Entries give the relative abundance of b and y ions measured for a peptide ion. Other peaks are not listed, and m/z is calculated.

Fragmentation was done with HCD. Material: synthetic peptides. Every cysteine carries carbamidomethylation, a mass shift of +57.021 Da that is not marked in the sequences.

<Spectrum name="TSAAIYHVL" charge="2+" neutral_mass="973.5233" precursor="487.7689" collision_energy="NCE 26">
<mz>132.1019 189.0870 231.1703 260.1241 322.6920 331.1612 358.2105 368.2292 372.6874 393.7291 422.2216 437.2451 444.2453 531.2925 607.3086 644.3766 715.4138 744.3675 786.4509 843.4359 873.4828</mz>
<intensity>5 87 7 29 5 32 4 37 8 7 4 4 6 58 1 51 72 6 100 3 22</intensity>
<assignment>"y1" "b2" "y2" "b3" "y5^2" "b4" "y6^2" "y3" "b7^2" "y7^2" "b8^2" "y8^2" "b5" "y4" "b6" "y5" "y6" "b7" "y7" "b8" "y8"</assignment>
</Spectrum>

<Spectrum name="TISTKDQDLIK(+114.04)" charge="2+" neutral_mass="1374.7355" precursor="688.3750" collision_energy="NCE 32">
<mz>215.1390 261.1557 302.1711 374.2398 403.2187 445.2167 487.3239 501.7588 531.3137 581.3091 646.3406 774.3992 845.4363 889.4261 973.5313 1002.5102 1074.5790 1115.5942 1161.6110</mz>
<intensity>18 100 2 29 1 2 3 1 3 2 6 5 3 20 4 17 5 10 26</intensity>
<assignment>"b2" "y1" "b3" "y2" "b4" "b8^2" "y3" "b9^2" "b5" "y9^2" "b6" "b7" "y6" "b8" "y7" "b9" "y8" "b10" "y9"</assignment>
</Spectrum>

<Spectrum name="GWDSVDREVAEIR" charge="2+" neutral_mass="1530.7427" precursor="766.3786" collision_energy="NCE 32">
<mz>175.1190 244.1080 288.2030 359.1350 417.2456 436.7511 446.1670 488.2827 494.2645 543.7988 587.3148 644.8282 716.3937 737.8679 816.3635 872.4948 945.4061 1044.4745 1115.5116 1244.5542 1357.6383</mz>
<intensity>27 13 100 5 3 60 4 6 2 2 95 6 9 1 3 2 5 4 8 59 9</intensity>
<assignment>"y1" "b2" "y2" "b3" "y3" "y7^2" "b4" "y4" "y8^2" "y9^2" "y10^2" "y11^2" "y6" "y12^2" "b7" "y7" "b8" "b9" "b10" "b11" "b12"</assignment>
</Spectrum>

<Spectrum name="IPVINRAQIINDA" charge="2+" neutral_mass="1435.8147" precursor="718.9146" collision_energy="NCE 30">
<mz>205.0819 211.1441 310.2125 319.1248 423.2966 432.2089 446.7718 503.3138 537.3395 545.2930 559.8558 616.8773 662.3726 673.3515 674.3908 693.4406 764.4777 892.5363 900.4897 1005.6204 1014.5327 1118.7045 1127.6167 1226.6852 1232.7473 1323.7379</mz>
<intensity>15 38 35 36 5 13 100 61 2 5 12 15 27 2 22 6 7 65 5 71 22 37 28 30 4 17</intensity>
<assignment>"y2" "b2" "b3" "y3" "b4" "y4" "b8^2" "b9^2" "b5" "y5" "b10^2" "b11^2" "y12^2" "y6" "b12^2" "b6" "b7" "b8" "y8" "b9" "y9" "b10" "y10" "y11" "b11" "y12"</assignment>
</Spectrum>

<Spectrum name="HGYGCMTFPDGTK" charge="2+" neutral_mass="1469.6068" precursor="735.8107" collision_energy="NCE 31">
<mz>147.1128 195.0876 248.1605 305.1819 358.1510 404.1493 415.1725 420.2089 517.2617 575.2031 664.3301 706.2436 765.3777 807.2913 896.4182 954.3597 1056.4489 1113.4703 1166.4393 1223.4608 1276.5337 1324.5085 1333.5552</mz>
<intensity>21 76 12 55 18 2 7 10 100 11 20 11 13 13 8 30 6 19 14 5 19 4 31</intensity>
<assignment>"y1" "b2" "y2" "y3" "b3" "b7^2" "b4" "y4" "y5" "b5" "y6" "b6" "y7" "b7" "y8" "b8" "y9" "y10" "b10" "b11" "y11" "b12" "y12"</assignment>
</Spectrum>

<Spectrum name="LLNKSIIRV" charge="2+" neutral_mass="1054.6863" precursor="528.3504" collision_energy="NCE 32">
<mz>118.0863 227.1754 274.1874 341.2183 358.2449 387.2714 415.2664 469.8109 471.8084 500.3555 556.3453 587.3875 715.4825 829.5254 942.6095</mz>
<intensity>7 29 5 8 7 7 46 3 35 22 4 100 40 94 10</intensity>
<assignment>"y1" "b2" "y2" "b3" "y6^2" "y3" "y7^2" "b8^2" "y8^2" "y4" "b5" "y5" "y6" "y7" "y8"</assignment>
</Spectrum>

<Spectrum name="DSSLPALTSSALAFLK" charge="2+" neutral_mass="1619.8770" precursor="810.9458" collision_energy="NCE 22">
<mz>147.1128 203.0663 260.1969 290.0983 403.1823 407.2653 478.3024 500.2351 571.2722 591.3865 609.8583 662.4236 666.4003 684.3563 709.9163 749.4556 785.4039 836.4876 937.5353 1050.6194 1121.6565 1143.5892 1214.6263 1218.7092</mz>
<intensity>2 2 3 21 23 5 4 2 4 2 91 2 7 8 1 4 3 10 19 7 5 1 2 100</intensity>
<assignment>"y1" "b2" "y2" "b3" "b4" "y3" "y4" "b5" "b6" "y5" "y12^2" "y6" "y13^2" "b7" "y14^2" "y7" "b8" "y8" "y9" "y10" "y11" "b12" "b13" "y12"</assignment>
</Spectrum>